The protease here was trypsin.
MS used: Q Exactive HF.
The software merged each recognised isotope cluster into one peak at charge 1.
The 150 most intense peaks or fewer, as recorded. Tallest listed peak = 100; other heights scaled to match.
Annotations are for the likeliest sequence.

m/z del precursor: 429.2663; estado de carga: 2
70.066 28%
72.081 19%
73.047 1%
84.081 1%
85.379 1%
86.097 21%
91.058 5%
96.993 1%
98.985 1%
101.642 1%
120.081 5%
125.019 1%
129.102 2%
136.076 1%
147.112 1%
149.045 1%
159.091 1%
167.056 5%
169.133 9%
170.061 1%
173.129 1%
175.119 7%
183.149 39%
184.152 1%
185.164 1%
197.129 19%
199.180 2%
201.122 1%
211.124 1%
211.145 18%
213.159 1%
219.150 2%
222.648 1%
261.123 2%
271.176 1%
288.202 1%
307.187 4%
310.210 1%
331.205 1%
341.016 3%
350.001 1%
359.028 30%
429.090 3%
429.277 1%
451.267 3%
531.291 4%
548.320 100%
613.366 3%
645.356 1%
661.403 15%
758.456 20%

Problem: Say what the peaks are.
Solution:
  70.066 imm. P
  72.081 imm. V
  86.097 imm. L/I
  136.076 imm. Y
  169.133 a2
  175.119 y1
  183.149 int. PL-CO
  184.152 int. PL-CO 13C
  197.129 b2
  211.145 int. PL
  261.123 int. PY
  271.176 y2-NH3
  288.202 y2
  310.210 b3
  331.205 y5^2
  451.267 y3
  531.291 y4-NH3
  548.320 y4
  661.403 y5
  758.456 y6

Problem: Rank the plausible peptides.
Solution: VPLPYLR
Certainty: 99%

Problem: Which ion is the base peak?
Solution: The peak at m/z 548.320 is the ion y4, which here means the last 4 residues (PYLR), charge 1+.

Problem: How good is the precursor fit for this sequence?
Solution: Referenced to the computed m/z of 429.2658, the error is +1.1 ppm.